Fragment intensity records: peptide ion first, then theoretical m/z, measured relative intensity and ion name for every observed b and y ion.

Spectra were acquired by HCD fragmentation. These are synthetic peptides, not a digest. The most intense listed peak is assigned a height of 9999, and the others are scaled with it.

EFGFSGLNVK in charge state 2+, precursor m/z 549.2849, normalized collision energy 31
147.113 4780 [y_1];
246.181 1252 [y_2];
277.118 644 [b_2];
334.140 685 [b_3];
360.224 2079 [y_3];
382.719 514 [y_7++];
411.229 130 [y_8++];
473.308 779 [y_4];
530.330 3676 [y_5];
617.362 9999 [y_6];
625.262 31 [b_6];
738.346 76 [b_7];
764.430 1538 [y_7];
821.452 7778 [y_8];
852.389 25 [b_8];
951.457 17 [b_9];
968.520 249 [y_9]

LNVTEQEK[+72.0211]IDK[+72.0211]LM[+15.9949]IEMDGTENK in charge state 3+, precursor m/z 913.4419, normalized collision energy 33
131.081 281 [y_2++];
147.113 1080 [y_1];
228.134 9999 [b_2];
261.156 3247 [y_2];
327.203 2009 [b_3];
390.198 815 [y_3];
428.250 1429 [b_4];
491.246 1122 [y_4];
548.267 5790 [y_5];
557.293 1261 [b_5];
663.294 3803 [y_6];
685.352 879 [b_6];
721.872 494 [b_11++];
748.852 417 [y_12++];
794.335 5268 [y_7];
814.394 2065 [b_7];
923.378 7572 [y_8];
1014.510 3217 [b_8];
1036.462 6821 [y_9];
1127.594 1070 [b_9];
1183.497 4072 [y_10];
1242.621 2197 [b_10];
1296.581 1922 [y_11];
1442.737 721 [b_11];
1496.697 658 [y_12];
1611.724 1075 [y_13]

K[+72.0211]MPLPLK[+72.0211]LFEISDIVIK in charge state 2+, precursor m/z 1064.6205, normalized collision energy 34
147.113 6450 [y_1];
260.197 6210 [y_2];
332.164 9999 [b_2];
359.265 3178 [y_3];
429.217 6508 [b_3];
472.349 2861 [y_4];
542.301 3257 [b_4];
674.408 4672 [y_6];
787.492 3288 [y_7];
793.974 5175 [y_13++];
916.535 4253 [y_8];
1063.603 6606 [y_9];
1176.688 6738 [y_10];
1586.940 6030 [y_13];
1797.077 2639 [y_15]

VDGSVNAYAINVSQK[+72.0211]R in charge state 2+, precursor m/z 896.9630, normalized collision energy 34
175.119 2409 [y_1];
215.103 1695 [b_2];
272.124 1026 [b_3];
359.156 1886 [b_4];
375.235 911 [y_2];
503.294 895 [y_3];
572.267 315 [b_6];
590.326 3877 [y_4];
643.305 668 [b_7];
689.394 1694 [y_5];
803.437 6235 [y_6];
877.405 324 [b_9];
916.521 5375 [y_7];
987.558 9999 [y_8];
1150.621 9262 [y_9];
1221.659 4199 [y_10];
1290.632 211 [b_13];
1335.702 7724 [y_11];
1434.770 898 [y_12]

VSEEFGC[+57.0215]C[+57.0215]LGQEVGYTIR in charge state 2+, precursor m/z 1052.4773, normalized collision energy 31
175.119 9999 [y_1];
187.108 1355 [b_2];
288.203 767 [y_2];
316.150 609 [b_3];
389.251 3613 [y_3];
445.193 2719 [b_4];
552.314 1219 [y_4];
592.261 424 [b_5];
609.336 8549 [y_5];
649.283 491 [b_6];
708.404 5898 [y_6];
809.313 110 [b_7];
830.385 2126 [y_14++];
965.505 665 [y_8];
969.344 245 [b_8];
1022.527 7597 [y_9];
1082.428 347 [b_9];
1135.611 3437 [y_10];
1139.450 693 [b_10];
1267.508 140 [b_11];
1295.641 3608 [y_11];
1396.551 1116 [b_12];
1455.672 3425 [y_12];
1512.693 4785 [y_13];
1659.762 768 [y_14]

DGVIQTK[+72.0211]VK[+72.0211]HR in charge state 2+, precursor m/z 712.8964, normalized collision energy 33
173.056 867 [b_2];
175.119 5649 [y_1];
272.124 9999 [b_3];
312.178 2121 [y_2];
385.208 1125 [b_4];
456.767 377 [y_6++];
512.294 3957 [y_3];
520.796 671 [y_7++];
577.338 2204 [y_8++];
611.362 2624 [y_4];
655.383 843 [y_10++];
811.478 4235 [y_5];
912.526 8554 [y_6];
1040.585 8681 [y_7];
1153.669 2873 [y_8]

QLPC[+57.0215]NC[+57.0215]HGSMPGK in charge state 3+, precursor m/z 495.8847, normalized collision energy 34
147.113 4108 [y_1];
204.134 2112 [y_2];
242.150 1445 [b_2];
301.187 9999 [y_3];
432.228 980 [y_4];
494.210 771 [y_9++];
519.260 357 [y_5];
574.226 2239 [y_10++];
576.281 2247 [y_6];
622.752 6796 [y_11++];
713.340 1423 [y_7];
987.414 1039 [y_9];
1147.444 1036 [y_10]

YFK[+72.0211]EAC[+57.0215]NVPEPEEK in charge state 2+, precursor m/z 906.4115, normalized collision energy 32
147.113 671 [y_1];
276.155 1896 [y_2];
311.139 967 [b_2];
405.198 195 [y_3];
471.232 175 [y_8++];
502.251 9999 [y_4];
511.255 4028 [b_3];
631.293 690 [y_5];
640.298 551 [b_4];
711.335 561 [b_5];
728.346 9848 [y_6];
751.346 122 [y_12++];
827.415 661 [y_7];
941.457 586 [y_8];
1181.530 79 [b_9]